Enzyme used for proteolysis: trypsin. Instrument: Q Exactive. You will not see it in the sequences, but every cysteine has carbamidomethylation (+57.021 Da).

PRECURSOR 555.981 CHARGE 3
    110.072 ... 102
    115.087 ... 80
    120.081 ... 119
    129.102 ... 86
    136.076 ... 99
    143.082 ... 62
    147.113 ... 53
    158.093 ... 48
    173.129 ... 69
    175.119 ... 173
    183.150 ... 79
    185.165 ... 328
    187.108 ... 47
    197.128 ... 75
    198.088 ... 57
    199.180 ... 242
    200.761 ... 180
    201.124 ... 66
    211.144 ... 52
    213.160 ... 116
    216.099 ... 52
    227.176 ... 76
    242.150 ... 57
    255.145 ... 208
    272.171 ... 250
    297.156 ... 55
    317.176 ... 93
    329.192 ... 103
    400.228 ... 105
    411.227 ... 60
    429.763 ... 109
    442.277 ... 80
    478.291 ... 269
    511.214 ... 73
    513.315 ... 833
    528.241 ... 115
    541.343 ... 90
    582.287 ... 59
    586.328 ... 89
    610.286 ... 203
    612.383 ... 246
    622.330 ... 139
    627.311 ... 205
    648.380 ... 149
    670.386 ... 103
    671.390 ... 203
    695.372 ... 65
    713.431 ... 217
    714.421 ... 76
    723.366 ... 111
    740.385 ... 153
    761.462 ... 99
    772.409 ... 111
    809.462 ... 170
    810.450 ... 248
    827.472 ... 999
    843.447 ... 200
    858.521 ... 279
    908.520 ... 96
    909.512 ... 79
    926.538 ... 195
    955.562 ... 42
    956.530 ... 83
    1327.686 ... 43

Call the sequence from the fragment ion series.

The precursor ion at m/z 555.981 carries charge 3+, so its neutral mass is 1664.921 Da.

y series, C-terminal residue first, counted from water plus a proton (19.018):
y1 175.119: +156.101 = R
y2 272.171: +97.052 = P
y3 400.228: +128.057 = Q
y4 513.315: +113.087 = L/I
y5 612.383: +99.068 = V
y6 713.431: +101.048 = T
y7 827.472: +114.041 = N
y8 926.538: +99.066 = V
Whole peptide (MH+) minus the last y ion: 739.39 = unidentified residues

From the N-terminus, the b series, with one proton (1.007) as its origin:
b2 213.160: +212.153 = possibly L/I + V
b? 627.311: +414.151 = unidentified residues
b? 740.385: +113.074 = L/I

The steps fix (212.153 Da)(414.151 Da)LVNTVLQPR, where a mass stands for residues that they leave open. Any L could be I.

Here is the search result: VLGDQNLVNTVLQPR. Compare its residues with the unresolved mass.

212.153 = VL (calculated 212.152)
414.151 = GDQN (calculated 414.150)
The whole peptide comes to 1664.921 Da, against 1664.921 measured.

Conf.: firm, 99%
Matched peaks:
| m/z | ion |
|---|---|
| 175.119 | y_1 +R |
| 272.171 | y_2 +P |
| 400.228 | y_3 +Q |
| 513.315 | y_4 +L |
| 612.383 | y_5 +V |
| 713.431 | y_6 +T |
| 827.472 | y_7 +N |
| 926.538 | y_8 +V |
| 213.160 | b_2 +VL |
| 627.311 | b_6 |
| 740.385 | b_7 +L |
| 158.093 | y_1-NH3 |
| 255.145 | y_2-NH3 |
| 809.462 | y_7-H2O |
| 810.450 | y_7-NH3 |
| 909.512 | y_8-NH3 |
| 610.286 | b_6-NH3 |
| 723.366 | b_7-NH3 |
| 185.165 | a_2 |
| 173.129 | internal TV-CO |
| 198.088 | internal NT-H2O |
| 201.124 | internal TV |
| 216.099 | internal NT |
| 242.150 | internal LQ |